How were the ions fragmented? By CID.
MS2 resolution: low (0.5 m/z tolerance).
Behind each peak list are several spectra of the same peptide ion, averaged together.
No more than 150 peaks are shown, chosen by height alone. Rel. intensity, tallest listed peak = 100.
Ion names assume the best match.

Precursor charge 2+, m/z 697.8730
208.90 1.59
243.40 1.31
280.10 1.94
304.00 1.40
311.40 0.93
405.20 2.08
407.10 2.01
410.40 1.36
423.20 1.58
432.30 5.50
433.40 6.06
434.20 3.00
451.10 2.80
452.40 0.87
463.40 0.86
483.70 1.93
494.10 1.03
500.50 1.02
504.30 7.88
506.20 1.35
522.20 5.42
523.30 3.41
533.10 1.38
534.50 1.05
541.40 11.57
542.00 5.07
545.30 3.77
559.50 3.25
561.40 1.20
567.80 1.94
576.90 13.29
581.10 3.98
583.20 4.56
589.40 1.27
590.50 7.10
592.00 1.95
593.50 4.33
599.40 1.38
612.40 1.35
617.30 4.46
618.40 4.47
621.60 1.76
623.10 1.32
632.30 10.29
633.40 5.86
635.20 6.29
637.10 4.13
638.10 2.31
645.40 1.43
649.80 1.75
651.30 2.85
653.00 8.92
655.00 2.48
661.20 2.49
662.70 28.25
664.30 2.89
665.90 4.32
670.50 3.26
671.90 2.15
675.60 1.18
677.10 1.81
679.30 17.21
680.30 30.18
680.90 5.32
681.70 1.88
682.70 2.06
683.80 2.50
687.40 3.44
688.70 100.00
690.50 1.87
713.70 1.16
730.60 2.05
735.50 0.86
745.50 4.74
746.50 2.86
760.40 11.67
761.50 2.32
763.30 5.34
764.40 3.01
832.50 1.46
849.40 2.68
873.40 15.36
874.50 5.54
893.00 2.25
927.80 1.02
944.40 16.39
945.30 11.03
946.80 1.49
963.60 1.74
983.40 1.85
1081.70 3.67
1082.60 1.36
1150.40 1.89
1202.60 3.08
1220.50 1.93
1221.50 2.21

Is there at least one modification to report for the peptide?
Nope.

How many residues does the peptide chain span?
The peptide has 12 residues.

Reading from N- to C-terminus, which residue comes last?
The residue is arginine (R).

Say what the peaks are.
y3 = 432.30, y4 = 545.30, y5 = 632.30, y6 = 760.40, y7 = 873.40, y8 = 944.40, y9++ = 541.40, y10++ = 576.90, b4 = 451.10, b5 = 522.20, b6 = 635.20, b7 = 763.30, b5-H2O = 504.30, b6-H2O = 617.30, b11-H2O = 1202.60, p-H2O++ = 688.70, y6 13C = 761.50, b7 13C = 764.40, y7 13C = 874.50, y8 13C = 945.30

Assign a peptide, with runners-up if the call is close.
EIAHALQSIQER (confidence 0.99)

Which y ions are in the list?
y3, y4, y5, y6, y7, y8, y9 and y10.

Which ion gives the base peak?
Ion: p-H2O++. m/z: 688.70. Corresponds to the whole peptide after loss of water.

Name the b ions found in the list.
b4, b5, b6 and b7.

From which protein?
Protein transport protein use1 (use1, O13785), residues 93 to 104.